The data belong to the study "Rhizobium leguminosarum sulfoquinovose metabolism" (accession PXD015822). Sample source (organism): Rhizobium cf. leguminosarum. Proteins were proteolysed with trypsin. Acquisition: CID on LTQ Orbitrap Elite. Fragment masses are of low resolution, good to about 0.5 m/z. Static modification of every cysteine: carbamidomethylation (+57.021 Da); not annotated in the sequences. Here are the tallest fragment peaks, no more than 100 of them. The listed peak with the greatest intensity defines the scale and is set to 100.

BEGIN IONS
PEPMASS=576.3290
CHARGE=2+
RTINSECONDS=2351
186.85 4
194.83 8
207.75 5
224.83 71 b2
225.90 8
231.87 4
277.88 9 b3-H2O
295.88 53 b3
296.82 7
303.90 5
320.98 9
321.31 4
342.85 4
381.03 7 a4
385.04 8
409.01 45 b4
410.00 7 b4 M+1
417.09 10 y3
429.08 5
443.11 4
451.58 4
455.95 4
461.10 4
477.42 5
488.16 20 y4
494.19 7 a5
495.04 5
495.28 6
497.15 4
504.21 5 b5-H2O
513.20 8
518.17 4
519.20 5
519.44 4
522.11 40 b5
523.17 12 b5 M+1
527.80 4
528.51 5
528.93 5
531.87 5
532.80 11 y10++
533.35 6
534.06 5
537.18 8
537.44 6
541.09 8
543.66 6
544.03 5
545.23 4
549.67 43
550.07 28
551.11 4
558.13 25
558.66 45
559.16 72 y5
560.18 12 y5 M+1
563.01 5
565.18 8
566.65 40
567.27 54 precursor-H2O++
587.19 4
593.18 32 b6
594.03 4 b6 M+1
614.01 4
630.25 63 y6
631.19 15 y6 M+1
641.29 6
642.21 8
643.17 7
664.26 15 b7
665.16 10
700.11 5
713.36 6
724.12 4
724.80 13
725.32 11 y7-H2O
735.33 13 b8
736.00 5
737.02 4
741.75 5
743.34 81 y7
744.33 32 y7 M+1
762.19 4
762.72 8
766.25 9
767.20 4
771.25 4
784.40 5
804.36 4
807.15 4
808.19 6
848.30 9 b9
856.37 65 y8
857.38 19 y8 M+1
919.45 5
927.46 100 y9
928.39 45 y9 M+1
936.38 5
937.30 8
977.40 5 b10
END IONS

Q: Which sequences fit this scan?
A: SHAILAAALER
Probability: 0.99
Could also be: none

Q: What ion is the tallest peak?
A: m/z 927.46 is labelled y9, which refers to the last 9 residues (AILAAALER), charge 1+.

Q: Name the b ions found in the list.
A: b2, b3, b4, b5, b6, b7, b8, b9 and b10.

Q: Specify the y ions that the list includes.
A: y3, y4, y5, y6, y7, y8, y9 and y10.